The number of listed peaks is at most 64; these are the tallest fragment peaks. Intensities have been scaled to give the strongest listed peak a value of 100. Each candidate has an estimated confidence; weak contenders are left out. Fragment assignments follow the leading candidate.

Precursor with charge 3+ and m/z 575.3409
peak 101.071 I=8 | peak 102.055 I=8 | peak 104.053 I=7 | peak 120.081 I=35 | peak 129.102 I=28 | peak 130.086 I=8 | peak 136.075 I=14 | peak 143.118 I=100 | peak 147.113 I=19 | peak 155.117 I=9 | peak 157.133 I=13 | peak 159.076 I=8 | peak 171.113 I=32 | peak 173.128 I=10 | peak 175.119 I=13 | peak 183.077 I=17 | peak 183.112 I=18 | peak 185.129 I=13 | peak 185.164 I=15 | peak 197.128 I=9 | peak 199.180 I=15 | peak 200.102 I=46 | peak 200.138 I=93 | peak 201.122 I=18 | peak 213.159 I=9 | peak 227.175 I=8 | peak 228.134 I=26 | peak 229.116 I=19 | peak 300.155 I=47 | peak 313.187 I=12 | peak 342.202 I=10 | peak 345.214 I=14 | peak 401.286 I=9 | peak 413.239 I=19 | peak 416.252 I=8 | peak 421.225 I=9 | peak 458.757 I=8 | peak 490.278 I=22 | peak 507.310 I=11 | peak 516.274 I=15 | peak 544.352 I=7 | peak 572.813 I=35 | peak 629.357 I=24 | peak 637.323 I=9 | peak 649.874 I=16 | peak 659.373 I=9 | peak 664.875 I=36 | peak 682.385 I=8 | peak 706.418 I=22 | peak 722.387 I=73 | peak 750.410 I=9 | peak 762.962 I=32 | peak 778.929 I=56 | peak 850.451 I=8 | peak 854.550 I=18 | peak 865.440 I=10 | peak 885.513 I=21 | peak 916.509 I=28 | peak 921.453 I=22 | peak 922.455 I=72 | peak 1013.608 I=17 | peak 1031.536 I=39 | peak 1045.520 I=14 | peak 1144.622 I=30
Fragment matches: 175.119 y1 +R | 401.286 y3 +II | 885.513 y8 | 1013.608 y9 +K | 507.310 y9²⁺ | 649.874 y12²⁺ +DAV | 706.418 y13²⁺ +L | 762.962 y14²⁺ +L | 200.102 b2 +AQ | 313.187 b3 +L | 183.077 b2-NH3 | 101.071 immonium Q
Best match: AQLLDAVKDANAIIIR (90%)
Elemental formula: C76H134N22O23
Precursor error: +1.0 ppm
Share of listed intensity explained: 16%
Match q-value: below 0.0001
Observed mass: 1723.001 Da
Order taken from the database: A1-Q2, D5-V7, D9-I13

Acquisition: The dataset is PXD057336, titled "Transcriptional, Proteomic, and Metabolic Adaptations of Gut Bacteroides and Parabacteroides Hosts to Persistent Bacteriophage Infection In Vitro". Digest: trypsin. The mass spectrometer used was Orbitrap Exploris 480, with HCD as the fragmentation method.